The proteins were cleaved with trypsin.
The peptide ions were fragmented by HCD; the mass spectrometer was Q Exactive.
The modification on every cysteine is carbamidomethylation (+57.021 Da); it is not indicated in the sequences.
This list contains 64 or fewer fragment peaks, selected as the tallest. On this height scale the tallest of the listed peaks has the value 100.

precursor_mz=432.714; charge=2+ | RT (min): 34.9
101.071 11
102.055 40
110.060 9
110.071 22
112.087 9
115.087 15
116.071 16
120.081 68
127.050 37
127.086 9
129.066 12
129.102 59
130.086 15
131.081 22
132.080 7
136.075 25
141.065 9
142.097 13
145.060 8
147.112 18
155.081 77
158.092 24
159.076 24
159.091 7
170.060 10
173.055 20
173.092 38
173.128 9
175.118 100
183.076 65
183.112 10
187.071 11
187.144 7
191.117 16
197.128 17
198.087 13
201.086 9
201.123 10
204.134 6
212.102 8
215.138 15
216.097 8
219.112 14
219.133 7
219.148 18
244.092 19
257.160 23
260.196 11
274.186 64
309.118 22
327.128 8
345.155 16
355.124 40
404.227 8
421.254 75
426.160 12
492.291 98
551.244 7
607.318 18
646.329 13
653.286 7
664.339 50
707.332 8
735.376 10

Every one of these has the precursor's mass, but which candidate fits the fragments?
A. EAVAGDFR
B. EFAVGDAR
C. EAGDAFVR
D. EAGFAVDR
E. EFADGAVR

EAGDAFVR, listed as C. Count the b and y ions that match: 4 for A, 2 for B, 8 for C, 5 for D and 3 for E.

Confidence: 99%
Assignments: [(101.071, "AG-CO internal"), (102.055, "a1"), (112.087, "imm R-NH3"), (120.081, "imm F"), (129.066, "AG internal"), (145.060, "GD-CO internal"), (158.092, "y1-NH3"), (159.076, "DA-CO internal"), (173.055, "GD internal"), (173.092, "a2"), (175.118, "y1"), (183.076, "b2-H2O"), (187.071, "DA internal"), (191.117, "AF-CO internal"), (201.086, "b2"), (219.112, "AF internal"), (244.092, "AGD internal"), (257.160, "y2-NH3"), (274.186, "y2"), (355.124, "b4-H2O"), (404.227, "y3-NH3"), (421.254, "y3"), (426.160, "b5-H2O"), (492.291, "y4"), (607.318, "y5"), (646.329, "y6-H2O"), (664.339, "y6"), (735.376, "y7")]